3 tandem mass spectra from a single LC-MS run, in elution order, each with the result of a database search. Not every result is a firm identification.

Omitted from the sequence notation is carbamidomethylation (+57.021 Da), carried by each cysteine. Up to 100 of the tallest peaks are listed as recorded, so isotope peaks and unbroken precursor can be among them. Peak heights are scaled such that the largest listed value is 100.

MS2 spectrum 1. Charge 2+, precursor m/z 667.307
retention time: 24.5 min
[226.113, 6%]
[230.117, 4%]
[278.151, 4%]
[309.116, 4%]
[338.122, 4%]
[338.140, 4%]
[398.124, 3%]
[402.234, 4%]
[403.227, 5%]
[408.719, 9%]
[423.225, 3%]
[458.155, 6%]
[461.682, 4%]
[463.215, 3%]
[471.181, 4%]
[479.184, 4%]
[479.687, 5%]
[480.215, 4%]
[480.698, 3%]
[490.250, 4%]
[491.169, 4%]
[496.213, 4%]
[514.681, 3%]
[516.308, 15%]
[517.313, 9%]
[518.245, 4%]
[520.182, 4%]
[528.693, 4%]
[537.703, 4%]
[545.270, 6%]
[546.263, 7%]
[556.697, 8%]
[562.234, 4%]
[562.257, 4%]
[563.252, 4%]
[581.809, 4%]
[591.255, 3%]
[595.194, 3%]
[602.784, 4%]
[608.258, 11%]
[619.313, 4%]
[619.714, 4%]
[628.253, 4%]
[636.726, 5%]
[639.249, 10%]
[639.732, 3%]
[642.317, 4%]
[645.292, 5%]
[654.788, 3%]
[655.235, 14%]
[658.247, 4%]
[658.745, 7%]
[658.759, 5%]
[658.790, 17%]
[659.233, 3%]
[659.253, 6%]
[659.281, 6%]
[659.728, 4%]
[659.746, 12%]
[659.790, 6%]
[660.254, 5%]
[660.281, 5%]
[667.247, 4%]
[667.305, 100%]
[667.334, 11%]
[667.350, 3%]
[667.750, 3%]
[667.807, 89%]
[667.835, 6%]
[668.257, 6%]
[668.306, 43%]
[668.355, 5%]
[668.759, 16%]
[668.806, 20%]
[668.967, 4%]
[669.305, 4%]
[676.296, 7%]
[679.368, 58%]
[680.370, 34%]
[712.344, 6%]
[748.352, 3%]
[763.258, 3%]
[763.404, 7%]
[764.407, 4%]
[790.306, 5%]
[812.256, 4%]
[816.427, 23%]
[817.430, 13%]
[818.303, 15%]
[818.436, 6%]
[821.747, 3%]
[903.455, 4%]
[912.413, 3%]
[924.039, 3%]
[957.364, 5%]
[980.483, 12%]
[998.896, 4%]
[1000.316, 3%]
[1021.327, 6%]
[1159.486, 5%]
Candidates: no reliable match

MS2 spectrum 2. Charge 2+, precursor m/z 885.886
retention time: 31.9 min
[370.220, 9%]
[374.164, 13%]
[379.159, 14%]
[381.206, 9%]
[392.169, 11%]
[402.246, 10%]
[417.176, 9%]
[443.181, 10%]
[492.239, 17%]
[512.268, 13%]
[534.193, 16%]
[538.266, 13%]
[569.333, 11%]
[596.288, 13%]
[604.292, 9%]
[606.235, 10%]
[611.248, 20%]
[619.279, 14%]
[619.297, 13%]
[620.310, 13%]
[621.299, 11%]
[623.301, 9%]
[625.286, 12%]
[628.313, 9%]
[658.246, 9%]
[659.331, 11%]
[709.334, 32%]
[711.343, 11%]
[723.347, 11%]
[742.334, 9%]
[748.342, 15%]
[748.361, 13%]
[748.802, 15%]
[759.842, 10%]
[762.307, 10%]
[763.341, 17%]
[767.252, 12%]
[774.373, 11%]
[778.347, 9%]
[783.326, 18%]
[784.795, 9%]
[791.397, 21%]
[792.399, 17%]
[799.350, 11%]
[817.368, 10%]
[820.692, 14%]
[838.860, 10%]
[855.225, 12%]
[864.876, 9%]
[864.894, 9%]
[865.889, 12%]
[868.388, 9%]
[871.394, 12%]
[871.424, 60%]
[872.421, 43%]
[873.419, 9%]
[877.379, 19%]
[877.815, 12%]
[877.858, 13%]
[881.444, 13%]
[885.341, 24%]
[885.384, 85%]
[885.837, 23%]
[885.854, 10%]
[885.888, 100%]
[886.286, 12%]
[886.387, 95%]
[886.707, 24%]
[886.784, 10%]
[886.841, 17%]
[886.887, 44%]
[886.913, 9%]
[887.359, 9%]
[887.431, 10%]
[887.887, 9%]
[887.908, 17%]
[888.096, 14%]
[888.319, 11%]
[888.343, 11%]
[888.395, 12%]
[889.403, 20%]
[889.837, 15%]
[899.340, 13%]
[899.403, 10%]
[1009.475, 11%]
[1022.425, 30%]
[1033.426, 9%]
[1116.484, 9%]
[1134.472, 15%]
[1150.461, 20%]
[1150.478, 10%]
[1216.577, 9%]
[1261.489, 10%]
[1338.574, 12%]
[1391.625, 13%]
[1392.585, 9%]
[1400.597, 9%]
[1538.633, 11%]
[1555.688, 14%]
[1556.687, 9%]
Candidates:
1) SSAQCIDEK(carb)CFNLR (0.30)
Fragment ions: b4 (374.164); y3 (402.246); b5 (534.193); y9^2 (619.297); y5 (709.334); b7 (762.307); y11^2 (763.341); p-17^2 (877.379); p^2 (885.888); p^2 M+1 (886.387); y7 (1009.475)

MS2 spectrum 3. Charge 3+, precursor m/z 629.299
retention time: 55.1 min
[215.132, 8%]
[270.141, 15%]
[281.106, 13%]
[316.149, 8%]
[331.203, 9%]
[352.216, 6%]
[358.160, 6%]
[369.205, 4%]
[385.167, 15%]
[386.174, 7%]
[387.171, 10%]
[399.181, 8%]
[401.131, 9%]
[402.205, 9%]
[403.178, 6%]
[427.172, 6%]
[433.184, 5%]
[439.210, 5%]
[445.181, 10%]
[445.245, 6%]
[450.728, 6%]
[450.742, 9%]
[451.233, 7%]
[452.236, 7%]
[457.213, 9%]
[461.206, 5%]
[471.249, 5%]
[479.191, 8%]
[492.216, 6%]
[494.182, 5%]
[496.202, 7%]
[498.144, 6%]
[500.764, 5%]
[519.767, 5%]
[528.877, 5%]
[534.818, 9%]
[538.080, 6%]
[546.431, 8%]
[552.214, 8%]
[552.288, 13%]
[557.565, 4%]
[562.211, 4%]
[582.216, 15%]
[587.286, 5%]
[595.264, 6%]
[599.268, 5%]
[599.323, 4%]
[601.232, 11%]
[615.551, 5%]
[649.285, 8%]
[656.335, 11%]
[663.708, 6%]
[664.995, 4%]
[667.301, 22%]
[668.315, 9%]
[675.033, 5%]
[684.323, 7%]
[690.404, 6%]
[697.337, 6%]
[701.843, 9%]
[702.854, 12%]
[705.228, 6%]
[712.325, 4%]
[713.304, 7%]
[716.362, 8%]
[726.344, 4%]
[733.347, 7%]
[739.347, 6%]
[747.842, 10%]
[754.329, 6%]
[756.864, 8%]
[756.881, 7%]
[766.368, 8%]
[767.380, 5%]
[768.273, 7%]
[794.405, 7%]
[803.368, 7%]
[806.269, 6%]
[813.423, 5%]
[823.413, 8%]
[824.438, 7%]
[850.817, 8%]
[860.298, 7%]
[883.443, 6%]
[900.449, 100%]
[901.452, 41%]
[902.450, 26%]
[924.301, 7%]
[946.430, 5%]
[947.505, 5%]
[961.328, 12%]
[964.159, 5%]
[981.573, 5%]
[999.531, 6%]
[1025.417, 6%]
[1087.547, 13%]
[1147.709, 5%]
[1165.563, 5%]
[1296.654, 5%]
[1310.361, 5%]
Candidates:
1) EMLED(-h2o)ISSVPFGHLDSK (0.45)
2) EMLE(-h2o)DISSVPFGHLDSK (0.35)
Localization is not certain.
Fragment ions for the leading candidate: internal LDS (316.149); internal D(-h2o)ISS (385.167); internal D(-h2o)ISS M+1 (386.174); y7^2 (402.205); internal PFGH (439.210); y8^2 (450.728); internal PFGHL (552.288); b5-18 (582.216); y11^2 (587.286); y5 (599.323); y6 (656.335); b6 (713.304); y14^2 (756.864); y15^2 (813.423); y8-17 (883.443); y8 (900.449); y8 M+1 (901.452); y8 M+2 (902.450); y9 (999.531)

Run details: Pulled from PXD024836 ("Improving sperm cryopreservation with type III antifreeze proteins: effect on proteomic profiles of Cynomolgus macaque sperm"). The study asks how antifreeze protein III (AFP III) protects cynomolgus macaque sperm during cryopreservation. Sperm proteomes of three groups were compared: fresh sperm, sperm frozen-thawed without AFP III, and sperm frozen-thawed with 0.1 µg/ml AFP III. Conditions of this sample: organism: Macaca fascicularis; material: sperm. Digestion: trypsin. The peptides were measured on timsTOF Pro.